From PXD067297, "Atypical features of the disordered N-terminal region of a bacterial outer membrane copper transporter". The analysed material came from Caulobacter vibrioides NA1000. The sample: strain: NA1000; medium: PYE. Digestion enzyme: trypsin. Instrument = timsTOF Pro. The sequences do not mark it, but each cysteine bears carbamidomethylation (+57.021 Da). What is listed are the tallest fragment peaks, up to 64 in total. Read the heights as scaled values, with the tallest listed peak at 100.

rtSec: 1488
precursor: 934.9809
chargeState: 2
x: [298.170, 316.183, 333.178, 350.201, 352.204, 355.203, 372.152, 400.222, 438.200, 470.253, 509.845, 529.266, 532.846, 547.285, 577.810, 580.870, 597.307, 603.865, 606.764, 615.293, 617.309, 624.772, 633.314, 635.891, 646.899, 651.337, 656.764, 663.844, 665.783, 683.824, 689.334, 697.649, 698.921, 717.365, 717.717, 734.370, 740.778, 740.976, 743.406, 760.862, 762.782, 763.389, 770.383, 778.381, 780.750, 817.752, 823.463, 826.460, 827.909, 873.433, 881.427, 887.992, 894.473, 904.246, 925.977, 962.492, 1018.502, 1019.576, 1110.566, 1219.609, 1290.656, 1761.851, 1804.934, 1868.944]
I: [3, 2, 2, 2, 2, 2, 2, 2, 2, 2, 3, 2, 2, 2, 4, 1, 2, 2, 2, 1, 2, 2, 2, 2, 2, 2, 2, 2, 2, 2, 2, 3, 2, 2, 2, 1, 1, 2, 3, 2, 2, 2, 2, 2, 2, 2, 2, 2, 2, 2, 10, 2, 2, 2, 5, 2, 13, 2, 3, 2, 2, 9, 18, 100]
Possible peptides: {"TLTYTATVGAM[Oxidation]PVRDEK": 0.90}
Modified residues: oxidation on M11 | Chemical formula: C80H133N21O28S | Calculated monoisotopic mass: 1867.9350 Da | Mass error: +6.6 ppm | Protein match: Carboxypeptidase S1 (CCNA_03531, A0A0H3CDB9) | Residues: 66-82
Marked peaks: 547.285 = y4, 651.337 = b6, 734.370 = b7-H2O, 743.406 = y6, 827.909 = y15^2, 925.977 = prec-H2O^2, 1018.502 = y9, 1868.944 = prec